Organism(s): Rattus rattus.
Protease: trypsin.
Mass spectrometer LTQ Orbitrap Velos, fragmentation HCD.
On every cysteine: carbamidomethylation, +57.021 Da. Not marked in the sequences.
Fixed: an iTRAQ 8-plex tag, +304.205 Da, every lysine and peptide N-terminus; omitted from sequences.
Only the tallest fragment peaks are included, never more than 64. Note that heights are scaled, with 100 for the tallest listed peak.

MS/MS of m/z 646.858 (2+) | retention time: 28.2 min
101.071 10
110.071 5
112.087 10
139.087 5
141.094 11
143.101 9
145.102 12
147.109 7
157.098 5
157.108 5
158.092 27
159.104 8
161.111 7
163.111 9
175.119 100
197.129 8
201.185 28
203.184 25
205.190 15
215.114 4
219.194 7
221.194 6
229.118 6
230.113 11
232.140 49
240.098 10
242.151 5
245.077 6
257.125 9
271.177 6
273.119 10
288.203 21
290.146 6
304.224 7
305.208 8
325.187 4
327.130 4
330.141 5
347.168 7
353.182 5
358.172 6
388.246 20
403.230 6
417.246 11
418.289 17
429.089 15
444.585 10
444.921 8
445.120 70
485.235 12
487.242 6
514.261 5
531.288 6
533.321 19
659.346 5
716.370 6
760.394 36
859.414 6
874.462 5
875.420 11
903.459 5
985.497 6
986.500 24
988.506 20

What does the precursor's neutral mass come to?
Take the m/z, subtract 1.00728, multiply what remains by 2, and you get 1291.701 Da.

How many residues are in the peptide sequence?
Number of residues: 8.

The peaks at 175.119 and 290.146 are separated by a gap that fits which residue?
A residue mass of 115.027, that of aspartate (D), matches the observed gap of 115.027.

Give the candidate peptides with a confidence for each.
{"IDTQQLDR": "very strong, 99%"}

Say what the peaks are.
101.071 immonium Q
112.087 immonium R-NH3
157.108 y_1-H2O
158.092 y_1-NH3
175.119 y_1
273.119 y_2-NH3
290.146 y_2
305.208 tag ion
358.172 int(TQQ)
403.230 y_3
485.235 int(QQLD)
514.261 y_4-NH3
531.288 y_4
533.321 b_2
659.346 y_5
760.394 y_6
875.420 y_7

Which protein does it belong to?
Pericentriolar material 1 (Pcm1, A0A8I5ZUW5, Rattus norvegicus), residues 1688 to 1695.

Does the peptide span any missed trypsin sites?
None were missed.

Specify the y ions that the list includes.
y1, y2, y3, y4, y5, y6 and y7.